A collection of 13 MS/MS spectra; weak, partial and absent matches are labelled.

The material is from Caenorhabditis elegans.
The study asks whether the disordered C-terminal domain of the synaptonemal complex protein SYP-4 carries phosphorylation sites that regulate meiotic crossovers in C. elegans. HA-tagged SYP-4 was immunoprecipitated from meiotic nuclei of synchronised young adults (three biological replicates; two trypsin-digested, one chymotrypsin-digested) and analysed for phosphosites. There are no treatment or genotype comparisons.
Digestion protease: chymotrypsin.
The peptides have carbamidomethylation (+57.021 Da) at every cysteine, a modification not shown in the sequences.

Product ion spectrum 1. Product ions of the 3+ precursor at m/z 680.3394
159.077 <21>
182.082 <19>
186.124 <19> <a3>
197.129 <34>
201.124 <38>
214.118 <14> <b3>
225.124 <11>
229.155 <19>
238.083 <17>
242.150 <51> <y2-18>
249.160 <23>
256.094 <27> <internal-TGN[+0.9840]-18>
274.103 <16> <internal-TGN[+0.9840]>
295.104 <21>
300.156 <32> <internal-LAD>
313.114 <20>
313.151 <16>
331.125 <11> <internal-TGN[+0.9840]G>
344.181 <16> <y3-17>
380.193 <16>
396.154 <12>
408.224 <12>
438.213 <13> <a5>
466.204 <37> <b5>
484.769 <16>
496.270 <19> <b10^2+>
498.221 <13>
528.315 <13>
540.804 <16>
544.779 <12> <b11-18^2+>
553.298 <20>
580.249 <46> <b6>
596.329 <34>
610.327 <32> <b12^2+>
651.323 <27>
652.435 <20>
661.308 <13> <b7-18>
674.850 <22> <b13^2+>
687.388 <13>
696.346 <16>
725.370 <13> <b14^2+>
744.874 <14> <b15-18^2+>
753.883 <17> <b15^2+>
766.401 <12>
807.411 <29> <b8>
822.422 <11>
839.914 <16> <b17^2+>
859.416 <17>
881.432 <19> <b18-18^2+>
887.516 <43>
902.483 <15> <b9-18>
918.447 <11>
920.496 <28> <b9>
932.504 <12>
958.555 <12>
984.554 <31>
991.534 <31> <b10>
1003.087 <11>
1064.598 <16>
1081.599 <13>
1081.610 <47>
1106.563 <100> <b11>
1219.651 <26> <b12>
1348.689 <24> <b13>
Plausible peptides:
- GGVDHNVKLADIETGN[+0.9840]GTQL - 0.90
Formula: C85H139N25O33; Precursor mass error: -0.2 ppm; Bonds covered: 12 of 19

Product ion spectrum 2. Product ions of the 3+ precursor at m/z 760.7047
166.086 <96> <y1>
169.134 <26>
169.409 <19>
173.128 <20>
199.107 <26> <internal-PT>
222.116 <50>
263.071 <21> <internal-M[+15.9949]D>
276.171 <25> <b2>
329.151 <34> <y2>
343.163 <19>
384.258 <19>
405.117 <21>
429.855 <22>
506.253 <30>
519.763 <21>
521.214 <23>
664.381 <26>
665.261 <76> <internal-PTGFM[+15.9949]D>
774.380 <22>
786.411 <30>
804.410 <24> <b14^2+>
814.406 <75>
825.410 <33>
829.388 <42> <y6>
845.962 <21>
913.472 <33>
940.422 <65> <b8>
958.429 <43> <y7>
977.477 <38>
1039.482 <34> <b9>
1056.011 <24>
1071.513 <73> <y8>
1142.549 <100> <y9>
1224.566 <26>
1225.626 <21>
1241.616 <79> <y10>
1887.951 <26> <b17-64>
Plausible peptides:
- KFPTGFM[+15.9949]DVVAIERTNEYF - 0.99
Formula: C105H154N24O31S; Precursor mass error: -0.4 ppm; Bonds covered: 10 of 18

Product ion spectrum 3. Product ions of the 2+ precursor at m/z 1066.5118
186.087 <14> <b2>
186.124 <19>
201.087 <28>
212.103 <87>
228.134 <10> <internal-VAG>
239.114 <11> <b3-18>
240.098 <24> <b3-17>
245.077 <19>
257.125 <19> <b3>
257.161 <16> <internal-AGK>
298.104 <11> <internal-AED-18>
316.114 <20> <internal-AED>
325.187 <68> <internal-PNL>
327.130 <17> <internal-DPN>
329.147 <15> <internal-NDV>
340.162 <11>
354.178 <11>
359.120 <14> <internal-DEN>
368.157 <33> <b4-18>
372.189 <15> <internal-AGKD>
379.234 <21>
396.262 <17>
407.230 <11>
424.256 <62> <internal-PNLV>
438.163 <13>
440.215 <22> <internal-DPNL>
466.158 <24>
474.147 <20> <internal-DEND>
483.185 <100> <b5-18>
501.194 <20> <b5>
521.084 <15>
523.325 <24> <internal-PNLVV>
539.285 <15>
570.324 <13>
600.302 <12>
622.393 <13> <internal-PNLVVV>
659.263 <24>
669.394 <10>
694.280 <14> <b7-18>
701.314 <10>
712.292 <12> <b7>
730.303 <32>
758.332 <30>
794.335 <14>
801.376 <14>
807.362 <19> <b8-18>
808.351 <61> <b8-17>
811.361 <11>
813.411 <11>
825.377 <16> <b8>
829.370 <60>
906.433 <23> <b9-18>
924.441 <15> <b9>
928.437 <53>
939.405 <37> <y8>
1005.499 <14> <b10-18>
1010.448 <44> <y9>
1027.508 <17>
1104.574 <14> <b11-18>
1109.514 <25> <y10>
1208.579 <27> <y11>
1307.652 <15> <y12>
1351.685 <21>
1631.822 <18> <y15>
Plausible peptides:
- QGAEDPNLVVVAGKDENDVY - 0.90
Formula: C91H142N24O35; Precursor mass error: +1.0 ppm; Bonds covered: 9 of 19

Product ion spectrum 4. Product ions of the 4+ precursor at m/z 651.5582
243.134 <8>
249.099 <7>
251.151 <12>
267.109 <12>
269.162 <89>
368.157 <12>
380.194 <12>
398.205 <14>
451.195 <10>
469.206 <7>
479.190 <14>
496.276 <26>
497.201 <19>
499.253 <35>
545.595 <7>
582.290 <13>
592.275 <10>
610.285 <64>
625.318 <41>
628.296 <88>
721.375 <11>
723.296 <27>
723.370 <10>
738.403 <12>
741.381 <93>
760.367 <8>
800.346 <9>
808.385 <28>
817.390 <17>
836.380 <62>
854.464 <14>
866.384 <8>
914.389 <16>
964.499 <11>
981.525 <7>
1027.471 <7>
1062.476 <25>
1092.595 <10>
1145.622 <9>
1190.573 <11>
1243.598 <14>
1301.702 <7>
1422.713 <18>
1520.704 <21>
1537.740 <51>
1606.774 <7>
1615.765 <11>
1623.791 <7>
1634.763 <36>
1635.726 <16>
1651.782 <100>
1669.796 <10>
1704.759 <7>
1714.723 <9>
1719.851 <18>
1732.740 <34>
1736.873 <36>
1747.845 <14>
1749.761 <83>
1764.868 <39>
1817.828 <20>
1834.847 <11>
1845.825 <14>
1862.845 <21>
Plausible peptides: not identified

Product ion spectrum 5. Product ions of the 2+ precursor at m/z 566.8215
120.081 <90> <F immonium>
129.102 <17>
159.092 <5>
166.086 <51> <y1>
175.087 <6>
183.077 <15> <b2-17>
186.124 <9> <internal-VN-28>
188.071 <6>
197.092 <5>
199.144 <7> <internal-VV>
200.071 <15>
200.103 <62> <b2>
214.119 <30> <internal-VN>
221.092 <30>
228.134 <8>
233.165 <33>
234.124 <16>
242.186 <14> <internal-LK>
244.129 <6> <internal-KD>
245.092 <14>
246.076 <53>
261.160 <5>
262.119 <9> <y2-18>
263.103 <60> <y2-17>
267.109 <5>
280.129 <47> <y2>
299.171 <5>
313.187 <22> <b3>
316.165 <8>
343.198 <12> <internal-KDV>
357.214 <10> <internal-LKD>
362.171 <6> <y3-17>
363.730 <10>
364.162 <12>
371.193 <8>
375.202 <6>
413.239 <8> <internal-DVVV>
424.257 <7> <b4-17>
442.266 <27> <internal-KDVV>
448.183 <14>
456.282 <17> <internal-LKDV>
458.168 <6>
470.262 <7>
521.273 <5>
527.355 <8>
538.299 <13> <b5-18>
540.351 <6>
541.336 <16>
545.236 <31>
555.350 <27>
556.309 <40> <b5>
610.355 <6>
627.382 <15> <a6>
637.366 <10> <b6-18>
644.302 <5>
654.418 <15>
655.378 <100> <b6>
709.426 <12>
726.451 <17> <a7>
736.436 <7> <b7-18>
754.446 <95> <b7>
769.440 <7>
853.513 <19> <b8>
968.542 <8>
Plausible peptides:
- AQLKDVVVNF - 0.99
Formula: C52H85N13O15; Precursor mass error: -0.3 ppm; Bonds covered: 7 of 9

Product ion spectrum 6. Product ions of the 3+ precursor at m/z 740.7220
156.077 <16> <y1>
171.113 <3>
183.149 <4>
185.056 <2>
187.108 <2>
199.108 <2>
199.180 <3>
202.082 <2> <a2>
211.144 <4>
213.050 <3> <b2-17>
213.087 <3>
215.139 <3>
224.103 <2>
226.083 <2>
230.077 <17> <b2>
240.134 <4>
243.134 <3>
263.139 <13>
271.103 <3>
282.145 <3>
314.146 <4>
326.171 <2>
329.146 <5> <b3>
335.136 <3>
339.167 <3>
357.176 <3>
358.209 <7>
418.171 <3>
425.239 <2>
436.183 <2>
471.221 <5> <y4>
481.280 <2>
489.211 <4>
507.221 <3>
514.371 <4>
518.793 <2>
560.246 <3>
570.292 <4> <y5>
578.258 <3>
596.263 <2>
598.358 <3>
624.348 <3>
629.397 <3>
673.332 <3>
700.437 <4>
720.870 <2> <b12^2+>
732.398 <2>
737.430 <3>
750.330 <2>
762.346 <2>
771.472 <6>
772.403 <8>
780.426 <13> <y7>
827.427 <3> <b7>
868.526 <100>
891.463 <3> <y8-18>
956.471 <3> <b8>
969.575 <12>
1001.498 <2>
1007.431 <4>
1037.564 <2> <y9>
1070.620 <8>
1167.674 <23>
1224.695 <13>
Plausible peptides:
- DNVEQKIEQVKEPIVDSLH - 0.99
Formula: C96H158N26O34; Precursor mass error: +0.4 ppm; Bonds covered: 9 of 18

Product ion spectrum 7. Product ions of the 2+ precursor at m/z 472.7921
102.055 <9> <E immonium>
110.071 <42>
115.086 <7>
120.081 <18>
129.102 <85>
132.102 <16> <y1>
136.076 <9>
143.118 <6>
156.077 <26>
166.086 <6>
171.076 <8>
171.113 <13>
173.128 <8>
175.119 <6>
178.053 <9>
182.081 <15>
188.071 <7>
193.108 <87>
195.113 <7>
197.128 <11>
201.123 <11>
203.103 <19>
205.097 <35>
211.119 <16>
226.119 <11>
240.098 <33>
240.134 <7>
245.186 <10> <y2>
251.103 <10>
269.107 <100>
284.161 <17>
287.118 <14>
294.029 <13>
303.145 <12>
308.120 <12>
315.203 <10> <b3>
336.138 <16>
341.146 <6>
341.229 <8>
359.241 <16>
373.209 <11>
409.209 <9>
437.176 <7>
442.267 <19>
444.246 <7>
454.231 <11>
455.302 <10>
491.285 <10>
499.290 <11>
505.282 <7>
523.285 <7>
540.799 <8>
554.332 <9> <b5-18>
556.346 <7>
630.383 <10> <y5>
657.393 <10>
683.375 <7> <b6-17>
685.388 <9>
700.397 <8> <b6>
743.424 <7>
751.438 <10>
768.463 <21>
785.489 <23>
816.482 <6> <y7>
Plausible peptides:
- KSVKEQLL - 0.60

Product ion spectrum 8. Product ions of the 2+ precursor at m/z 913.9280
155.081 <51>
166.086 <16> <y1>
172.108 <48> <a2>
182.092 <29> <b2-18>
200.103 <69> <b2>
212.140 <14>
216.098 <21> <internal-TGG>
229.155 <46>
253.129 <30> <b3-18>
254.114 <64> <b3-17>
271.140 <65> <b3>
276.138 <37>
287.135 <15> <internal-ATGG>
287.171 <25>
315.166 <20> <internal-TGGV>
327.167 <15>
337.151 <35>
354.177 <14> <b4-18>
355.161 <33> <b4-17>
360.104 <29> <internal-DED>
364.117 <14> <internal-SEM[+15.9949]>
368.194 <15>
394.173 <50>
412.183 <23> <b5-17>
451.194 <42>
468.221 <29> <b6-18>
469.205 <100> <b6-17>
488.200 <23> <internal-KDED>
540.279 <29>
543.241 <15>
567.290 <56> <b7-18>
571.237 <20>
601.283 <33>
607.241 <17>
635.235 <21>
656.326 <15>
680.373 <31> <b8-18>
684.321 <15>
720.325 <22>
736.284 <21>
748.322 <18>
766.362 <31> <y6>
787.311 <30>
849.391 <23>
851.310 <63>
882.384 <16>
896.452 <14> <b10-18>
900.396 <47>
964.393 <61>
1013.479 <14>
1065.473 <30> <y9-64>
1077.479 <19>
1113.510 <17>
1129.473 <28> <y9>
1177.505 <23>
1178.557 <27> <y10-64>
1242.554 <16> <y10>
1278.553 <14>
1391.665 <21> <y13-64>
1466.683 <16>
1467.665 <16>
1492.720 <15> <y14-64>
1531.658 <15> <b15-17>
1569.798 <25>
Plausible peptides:
- QAATGGVISEM[+15.9949]KDEDLF - 0.90
Formula: C77H123N19O30S; Precursor mass error: +0.6 ppm; Bonds covered: 6 of 16

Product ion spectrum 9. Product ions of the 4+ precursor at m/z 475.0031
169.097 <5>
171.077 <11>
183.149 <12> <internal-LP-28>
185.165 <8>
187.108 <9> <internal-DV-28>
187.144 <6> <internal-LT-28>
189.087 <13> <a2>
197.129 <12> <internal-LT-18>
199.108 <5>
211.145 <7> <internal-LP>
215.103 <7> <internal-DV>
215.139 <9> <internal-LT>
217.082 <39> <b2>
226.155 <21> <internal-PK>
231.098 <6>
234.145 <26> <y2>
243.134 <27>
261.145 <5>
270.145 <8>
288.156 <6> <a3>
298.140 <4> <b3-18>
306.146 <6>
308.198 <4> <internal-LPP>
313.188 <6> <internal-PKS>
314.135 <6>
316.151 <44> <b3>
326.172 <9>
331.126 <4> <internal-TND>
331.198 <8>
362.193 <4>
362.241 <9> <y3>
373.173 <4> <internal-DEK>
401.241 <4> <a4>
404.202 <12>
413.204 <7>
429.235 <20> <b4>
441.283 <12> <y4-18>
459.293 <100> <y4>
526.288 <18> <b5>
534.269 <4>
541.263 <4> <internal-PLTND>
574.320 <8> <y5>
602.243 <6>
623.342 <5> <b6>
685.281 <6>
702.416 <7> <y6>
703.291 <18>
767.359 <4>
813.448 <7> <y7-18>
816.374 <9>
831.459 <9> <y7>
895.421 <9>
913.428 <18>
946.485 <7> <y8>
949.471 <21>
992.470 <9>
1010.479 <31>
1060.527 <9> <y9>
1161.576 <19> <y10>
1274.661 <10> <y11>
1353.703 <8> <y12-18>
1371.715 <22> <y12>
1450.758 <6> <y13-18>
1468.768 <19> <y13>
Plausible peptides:
- TDVLPPLTNDEKDPKSK - 0.99
Formula: C82H137N21O30; Precursor mass error: -0.4 ppm; Bonds covered: 14 of 16

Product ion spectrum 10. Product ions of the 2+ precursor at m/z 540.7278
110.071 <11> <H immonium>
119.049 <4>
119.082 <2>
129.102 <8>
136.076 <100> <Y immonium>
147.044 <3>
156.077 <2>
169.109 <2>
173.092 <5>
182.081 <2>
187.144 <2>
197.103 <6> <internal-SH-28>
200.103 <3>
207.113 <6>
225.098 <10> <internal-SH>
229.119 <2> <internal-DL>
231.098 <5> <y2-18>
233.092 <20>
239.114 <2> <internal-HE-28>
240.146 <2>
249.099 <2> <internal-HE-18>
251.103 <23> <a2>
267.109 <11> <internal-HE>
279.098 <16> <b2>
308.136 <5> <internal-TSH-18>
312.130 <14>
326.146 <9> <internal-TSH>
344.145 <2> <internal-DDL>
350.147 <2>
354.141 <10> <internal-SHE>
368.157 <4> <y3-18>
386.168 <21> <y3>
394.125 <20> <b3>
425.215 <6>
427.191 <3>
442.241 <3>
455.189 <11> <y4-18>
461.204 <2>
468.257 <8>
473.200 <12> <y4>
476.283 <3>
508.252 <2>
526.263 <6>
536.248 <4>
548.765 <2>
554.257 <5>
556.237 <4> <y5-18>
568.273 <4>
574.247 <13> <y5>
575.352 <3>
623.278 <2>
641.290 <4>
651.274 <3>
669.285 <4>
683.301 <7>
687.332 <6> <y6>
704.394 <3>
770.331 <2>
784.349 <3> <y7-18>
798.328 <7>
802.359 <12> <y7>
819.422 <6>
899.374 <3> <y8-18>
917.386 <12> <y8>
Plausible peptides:
- YDDLTSHET - 0.99
Formula: C45H65N11O20; Precursor mass error: +0.3 ppm; Bonds covered: 6 of 8

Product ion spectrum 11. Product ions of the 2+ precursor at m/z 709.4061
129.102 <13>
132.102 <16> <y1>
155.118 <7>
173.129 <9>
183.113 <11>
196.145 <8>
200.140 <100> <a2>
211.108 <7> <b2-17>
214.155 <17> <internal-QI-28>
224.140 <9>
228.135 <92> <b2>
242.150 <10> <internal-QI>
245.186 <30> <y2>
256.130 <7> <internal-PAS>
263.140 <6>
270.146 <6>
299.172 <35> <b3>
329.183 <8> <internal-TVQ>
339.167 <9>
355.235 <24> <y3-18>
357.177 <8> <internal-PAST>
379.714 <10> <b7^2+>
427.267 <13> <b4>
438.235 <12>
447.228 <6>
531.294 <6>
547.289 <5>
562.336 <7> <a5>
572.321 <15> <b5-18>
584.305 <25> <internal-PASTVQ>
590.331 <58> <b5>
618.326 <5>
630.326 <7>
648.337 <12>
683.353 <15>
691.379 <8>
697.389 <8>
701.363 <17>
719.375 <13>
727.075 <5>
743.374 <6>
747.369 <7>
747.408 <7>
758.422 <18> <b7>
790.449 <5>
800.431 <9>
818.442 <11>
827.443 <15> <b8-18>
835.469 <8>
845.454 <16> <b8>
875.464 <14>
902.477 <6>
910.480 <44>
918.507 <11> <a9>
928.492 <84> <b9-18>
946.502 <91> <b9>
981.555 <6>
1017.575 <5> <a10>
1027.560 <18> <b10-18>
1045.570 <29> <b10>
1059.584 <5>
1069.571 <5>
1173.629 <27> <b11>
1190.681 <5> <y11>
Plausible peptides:
- NLAKYPASTVQIL - 0.99
Formula: C65H108N16O19; Precursor mass error: -0.0 ppm; Bonds covered: 10 of 12

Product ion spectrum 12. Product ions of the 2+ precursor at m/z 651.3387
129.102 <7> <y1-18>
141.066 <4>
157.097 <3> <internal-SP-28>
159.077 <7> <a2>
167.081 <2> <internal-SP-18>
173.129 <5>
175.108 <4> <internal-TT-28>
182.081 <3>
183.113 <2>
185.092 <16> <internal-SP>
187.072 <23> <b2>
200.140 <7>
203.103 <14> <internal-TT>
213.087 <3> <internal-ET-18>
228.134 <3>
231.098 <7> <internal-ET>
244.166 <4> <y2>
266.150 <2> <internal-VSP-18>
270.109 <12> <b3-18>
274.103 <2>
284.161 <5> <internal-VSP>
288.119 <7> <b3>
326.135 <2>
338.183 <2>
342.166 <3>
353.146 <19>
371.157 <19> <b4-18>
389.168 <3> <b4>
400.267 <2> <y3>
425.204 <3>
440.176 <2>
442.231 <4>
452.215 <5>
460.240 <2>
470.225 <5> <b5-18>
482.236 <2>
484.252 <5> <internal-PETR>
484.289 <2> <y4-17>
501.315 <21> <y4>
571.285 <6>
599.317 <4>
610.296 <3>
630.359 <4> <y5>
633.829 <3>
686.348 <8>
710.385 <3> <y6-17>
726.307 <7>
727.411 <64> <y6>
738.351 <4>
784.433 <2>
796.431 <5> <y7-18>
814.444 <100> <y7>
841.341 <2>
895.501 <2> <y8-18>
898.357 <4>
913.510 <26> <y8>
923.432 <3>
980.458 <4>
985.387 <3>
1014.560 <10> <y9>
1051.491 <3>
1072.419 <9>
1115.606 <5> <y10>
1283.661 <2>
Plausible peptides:
- GETTVSPETRPK - 0.99
Formula: C54H92N16O21; Precursor mass error: +0.4 ppm; Bonds covered: 9 of 11

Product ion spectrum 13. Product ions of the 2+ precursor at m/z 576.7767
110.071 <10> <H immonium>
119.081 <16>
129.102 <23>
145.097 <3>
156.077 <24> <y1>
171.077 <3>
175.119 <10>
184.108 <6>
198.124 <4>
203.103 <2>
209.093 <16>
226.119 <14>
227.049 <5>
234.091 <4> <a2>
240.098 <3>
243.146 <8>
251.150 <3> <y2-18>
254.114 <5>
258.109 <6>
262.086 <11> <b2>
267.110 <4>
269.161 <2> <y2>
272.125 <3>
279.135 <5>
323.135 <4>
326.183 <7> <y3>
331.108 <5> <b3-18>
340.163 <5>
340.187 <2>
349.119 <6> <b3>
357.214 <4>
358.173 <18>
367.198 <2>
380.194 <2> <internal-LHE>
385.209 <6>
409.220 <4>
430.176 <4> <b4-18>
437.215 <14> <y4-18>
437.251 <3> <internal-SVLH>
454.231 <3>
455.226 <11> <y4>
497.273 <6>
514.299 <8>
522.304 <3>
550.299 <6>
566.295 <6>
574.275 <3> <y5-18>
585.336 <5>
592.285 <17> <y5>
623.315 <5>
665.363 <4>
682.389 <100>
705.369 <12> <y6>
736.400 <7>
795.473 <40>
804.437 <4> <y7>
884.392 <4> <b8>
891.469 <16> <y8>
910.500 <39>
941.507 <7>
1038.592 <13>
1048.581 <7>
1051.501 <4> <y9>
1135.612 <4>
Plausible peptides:
- TCSVLHEGLH - 0.99
Formula: C48H77N15O16S; Precursor mass error: -0.4 ppm; Bonds covered: 9 of 9